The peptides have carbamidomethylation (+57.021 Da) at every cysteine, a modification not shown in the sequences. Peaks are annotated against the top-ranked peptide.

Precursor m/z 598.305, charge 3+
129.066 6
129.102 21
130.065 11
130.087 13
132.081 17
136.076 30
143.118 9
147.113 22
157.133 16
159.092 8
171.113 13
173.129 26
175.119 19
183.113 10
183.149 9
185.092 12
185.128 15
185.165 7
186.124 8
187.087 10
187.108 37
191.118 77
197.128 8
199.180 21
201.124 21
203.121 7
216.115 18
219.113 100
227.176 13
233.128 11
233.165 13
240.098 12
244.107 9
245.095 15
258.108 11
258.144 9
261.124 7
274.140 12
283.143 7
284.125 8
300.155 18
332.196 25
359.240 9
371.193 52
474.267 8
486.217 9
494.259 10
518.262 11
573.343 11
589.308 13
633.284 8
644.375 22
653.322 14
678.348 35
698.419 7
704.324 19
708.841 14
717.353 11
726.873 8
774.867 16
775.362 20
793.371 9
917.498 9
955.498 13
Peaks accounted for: 175.12 [y1 +R] | 359.24 [y3 +LA] | 474.27 [y4 +D] | 573.34 [y5 +V] | 644.38 [y6 +A] | 917.50 [y9 +SSV] | 258.11 [b2 +EQ] | 240.10 [b2-H2O]
Peptide call: EQVPM[+15.9949]FQSSVAVDLAR, 90%
PTMs: oxidation on M5
Molecular formula: C77H125N21O26S
Monoisotopic mass: 1791.8825 Da
Share of listed intensity explained: 9%
Backbone bonds with an ion: 7 of 15
Protein match: 2-hydroxyacyl-CoA lyase 2 (T26C12.1, O61856)
Protein's organism: Caenorhabditis elegans
Residues whose order the peaks leave open: E1-Q2, V3-Q7, S8-V10, L14-A15

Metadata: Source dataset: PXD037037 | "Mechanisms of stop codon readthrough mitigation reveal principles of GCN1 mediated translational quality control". The study's record names Caenorhabditis elegans and Homo sapiens. Cleavage enzyme: trypsin. Instrument: Q Exactive HF (fragmentation by HCD).